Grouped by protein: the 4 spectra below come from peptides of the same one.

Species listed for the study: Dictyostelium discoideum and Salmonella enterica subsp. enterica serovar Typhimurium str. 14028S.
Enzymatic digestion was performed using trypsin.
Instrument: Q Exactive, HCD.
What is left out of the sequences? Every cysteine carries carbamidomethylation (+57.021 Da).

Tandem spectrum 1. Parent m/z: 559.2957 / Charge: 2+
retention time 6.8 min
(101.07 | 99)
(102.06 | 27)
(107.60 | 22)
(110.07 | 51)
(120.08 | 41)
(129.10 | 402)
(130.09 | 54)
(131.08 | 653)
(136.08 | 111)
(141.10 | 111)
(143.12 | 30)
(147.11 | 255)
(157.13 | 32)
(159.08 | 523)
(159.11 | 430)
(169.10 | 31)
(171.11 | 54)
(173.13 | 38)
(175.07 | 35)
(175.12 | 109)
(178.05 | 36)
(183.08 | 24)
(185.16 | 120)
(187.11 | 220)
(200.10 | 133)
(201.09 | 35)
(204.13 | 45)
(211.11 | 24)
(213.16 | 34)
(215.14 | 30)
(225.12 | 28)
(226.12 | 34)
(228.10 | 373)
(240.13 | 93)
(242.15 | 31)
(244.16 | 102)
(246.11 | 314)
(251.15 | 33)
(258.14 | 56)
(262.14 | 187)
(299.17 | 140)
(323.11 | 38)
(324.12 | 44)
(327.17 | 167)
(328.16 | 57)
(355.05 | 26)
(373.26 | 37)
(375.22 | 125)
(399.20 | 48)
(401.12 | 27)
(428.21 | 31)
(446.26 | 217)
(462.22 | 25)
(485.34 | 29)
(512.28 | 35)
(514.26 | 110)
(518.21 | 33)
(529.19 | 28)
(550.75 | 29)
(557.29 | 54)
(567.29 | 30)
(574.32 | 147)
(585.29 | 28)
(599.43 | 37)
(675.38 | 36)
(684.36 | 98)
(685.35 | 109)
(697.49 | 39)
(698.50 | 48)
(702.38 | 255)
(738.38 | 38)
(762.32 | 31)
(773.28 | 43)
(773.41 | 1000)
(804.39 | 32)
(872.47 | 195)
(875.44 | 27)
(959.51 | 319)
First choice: SASVAQQALDK
Estimated confidence: firm
Assignments: 101.07 (immonium Q), 129.10 (y1-18), 130.09 (y1-17), 131.08 (a2), 143.12 (VA-28 internal), 147.11 (y1), 159.08 (b2), 159.11 (SV-28 internal), 169.10 (SV-18 internal), 171.11 (VA internal), 187.11 (SV internal), 200.10 (AQ internal), 228.10 (b3-18), 240.13 (ASV-18 internal), 246.11 (b3), 258.14 (ASV internal), 262.14 (y2), 299.17 (VAQ internal), 327.17 (b4-18), 328.16 (AQQ internal), 375.22 (y3), 399.20 (AQQA internal), 428.21 (QALD internal), 446.26 (y4), 557.29 (y5-17), 574.32 (y5), 684.36 (y6-18), 685.35 (y6-17), 702.38 (y6), 773.41 (y7), 872.47 (y8), 959.51 (y9)

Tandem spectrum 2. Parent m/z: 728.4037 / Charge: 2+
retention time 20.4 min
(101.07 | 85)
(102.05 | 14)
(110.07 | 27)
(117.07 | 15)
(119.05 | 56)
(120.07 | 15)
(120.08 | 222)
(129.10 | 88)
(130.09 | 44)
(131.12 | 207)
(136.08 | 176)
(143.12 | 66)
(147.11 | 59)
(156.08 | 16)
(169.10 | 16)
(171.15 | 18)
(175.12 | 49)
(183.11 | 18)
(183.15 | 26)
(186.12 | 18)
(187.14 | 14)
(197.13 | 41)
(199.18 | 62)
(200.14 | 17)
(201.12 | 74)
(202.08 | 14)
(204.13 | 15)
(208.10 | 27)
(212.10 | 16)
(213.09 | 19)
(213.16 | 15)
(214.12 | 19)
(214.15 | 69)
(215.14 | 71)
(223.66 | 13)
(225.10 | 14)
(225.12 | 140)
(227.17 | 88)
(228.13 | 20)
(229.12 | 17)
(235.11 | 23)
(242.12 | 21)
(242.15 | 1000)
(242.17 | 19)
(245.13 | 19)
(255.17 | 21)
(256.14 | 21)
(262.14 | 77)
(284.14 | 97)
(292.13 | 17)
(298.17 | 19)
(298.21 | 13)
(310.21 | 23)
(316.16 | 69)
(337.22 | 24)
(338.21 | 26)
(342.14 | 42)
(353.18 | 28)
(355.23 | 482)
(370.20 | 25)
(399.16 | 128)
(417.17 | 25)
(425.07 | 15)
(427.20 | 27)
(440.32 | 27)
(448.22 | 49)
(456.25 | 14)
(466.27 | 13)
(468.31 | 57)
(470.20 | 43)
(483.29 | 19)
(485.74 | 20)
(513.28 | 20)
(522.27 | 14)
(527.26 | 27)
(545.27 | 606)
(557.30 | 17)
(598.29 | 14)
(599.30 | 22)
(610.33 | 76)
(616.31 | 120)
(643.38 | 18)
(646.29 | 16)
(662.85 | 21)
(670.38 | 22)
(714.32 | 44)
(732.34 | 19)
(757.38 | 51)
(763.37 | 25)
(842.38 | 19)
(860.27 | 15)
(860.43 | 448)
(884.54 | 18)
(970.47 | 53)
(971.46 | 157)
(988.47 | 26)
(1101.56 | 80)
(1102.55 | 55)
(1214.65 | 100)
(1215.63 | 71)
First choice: LQLLQPFAPWDK
Estimated confidence: firm
Assignments: 101.07 (immonium Q), 120.08 (immonium F), 129.10 (y1-18), 130.09 (y1-17), 147.11 (y1), 169.10 (AP internal), 199.18 (LL-28 internal), 214.15 (a2), 225.12 (b2-17), 227.17 (LL internal), 242.15 (b2), 245.13 (PF internal), 256.14 (PW-28 internal), 262.14 (y2), 284.14 (PW internal), 316.16 (PFA internal), 337.22 (b3-18), 338.21 (b3-17), 355.23 (b3), 399.16 (PWD internal), 440.32 (a4), 448.22 (y3), 468.31 (b4), 470.20 (APWD internal), 483.29 (QLLQ internal), 485.74 (y8-18^2+), 527.26 (y4-18), 545.27 (y4), 598.29 (y5-18), 616.31 (y5), 662.85 (y11-18^2+), 714.32 (PFAPWD internal), 763.37 (y6), 860.43 (y7), 970.47 (y8-18), 971.46 (y8-17), 1101.56 (y9), 1214.65 (y10)

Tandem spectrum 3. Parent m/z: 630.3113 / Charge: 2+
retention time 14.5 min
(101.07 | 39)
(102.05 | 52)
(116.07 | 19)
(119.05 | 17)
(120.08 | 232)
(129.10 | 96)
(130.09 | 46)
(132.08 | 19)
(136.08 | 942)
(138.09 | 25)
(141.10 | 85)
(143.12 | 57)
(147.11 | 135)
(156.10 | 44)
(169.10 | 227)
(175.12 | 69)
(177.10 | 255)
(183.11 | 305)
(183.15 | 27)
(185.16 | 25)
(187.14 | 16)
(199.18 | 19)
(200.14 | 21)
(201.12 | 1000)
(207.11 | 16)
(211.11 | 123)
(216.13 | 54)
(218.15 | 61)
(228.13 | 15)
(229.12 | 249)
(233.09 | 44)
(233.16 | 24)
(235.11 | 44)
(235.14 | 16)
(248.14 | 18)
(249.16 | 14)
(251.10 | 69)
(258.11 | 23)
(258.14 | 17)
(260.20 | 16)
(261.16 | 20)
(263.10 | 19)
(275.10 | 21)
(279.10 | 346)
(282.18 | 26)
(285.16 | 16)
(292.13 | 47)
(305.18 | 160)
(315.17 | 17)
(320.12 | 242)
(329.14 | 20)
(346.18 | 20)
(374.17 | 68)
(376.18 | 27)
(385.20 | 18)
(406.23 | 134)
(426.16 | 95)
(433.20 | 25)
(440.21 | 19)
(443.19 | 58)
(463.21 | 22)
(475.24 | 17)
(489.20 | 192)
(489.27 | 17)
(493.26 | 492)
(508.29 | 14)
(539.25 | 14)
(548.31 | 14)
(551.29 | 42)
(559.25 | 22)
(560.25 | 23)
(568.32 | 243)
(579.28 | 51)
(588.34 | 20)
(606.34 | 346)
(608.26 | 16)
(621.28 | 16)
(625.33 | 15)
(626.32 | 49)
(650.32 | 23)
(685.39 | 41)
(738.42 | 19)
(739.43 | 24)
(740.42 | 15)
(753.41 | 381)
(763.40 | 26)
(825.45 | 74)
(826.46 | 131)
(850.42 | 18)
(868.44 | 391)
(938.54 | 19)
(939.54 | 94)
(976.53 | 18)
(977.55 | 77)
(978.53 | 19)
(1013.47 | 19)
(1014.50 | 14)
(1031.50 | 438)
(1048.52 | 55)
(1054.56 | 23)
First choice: EVYDFLSTSAK
Estimated confidence: firm
Assignments: 102.05 (a1), 120.08 (immonium F), 129.10 (y1-18), 130.09 (y1-17), 136.08 (immonium Y), 147.11 (y1), 200.14 (y2-18), 201.12 (a2), 211.11 (b2-18), 218.15 (y2), 229.12 (b2), 233.16 (FL-28 internal), 235.11 (DF-28 internal), 251.10 (YD-28 internal), 261.16 (FL internal), 263.10 (DF internal), 279.10 (YD internal), 305.18 (y3), 374.17 (b3-18), 376.18 (DFL internal), 406.23 (y4), 426.16 (YDF internal), 489.20 (b4-18), 493.26 (y5), 539.25 (YDFL internal), 588.34 (y6-18), 606.34 (y6), 753.41 (y7), 850.42 (y8-18), 868.44 (y8), 1031.50 (y9)

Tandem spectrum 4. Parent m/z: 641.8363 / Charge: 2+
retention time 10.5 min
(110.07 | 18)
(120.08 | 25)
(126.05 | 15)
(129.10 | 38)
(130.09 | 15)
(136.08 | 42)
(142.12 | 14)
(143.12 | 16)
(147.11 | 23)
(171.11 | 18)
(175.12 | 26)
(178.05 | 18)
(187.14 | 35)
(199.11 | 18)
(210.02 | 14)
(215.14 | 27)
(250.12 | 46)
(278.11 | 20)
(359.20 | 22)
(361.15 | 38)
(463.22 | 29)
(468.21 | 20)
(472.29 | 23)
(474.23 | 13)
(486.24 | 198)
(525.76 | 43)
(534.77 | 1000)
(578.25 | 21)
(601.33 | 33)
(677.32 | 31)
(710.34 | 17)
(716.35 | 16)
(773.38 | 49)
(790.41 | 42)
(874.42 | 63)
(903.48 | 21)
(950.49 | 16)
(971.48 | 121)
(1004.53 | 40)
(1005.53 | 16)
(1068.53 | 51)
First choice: LTPPTGDELPSR
Estimated confidence: firm
Assignments: 171.11 (TP-28 internal), 175.12 (y1), 187.14 (a2), 199.11 (TP internal), 215.14 (b2), 359.20 (y3), 468.21 (PPTGD internal), 472.29 (y4), 486.24 (y9^2+), 525.76 (y10-18^2+), 534.77 (y10^2+), 601.33 (y5), 716.35 (y6), 773.38 (y7), 874.42 (y8), 971.48 (y9), 1068.53 (y10)

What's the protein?
Probable aconitate hydratase, mitochondrial (aco2, Q54XS2, Dictyostelium discoideum).

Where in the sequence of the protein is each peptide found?
EVYDFLSTSAK (136-146), SASVAQQALDK (383-393), LTPPTGDELPSR (511-522), LQLLQPFAPWDK (552-563).

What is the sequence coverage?
A total of 46 of 771 residues (6%).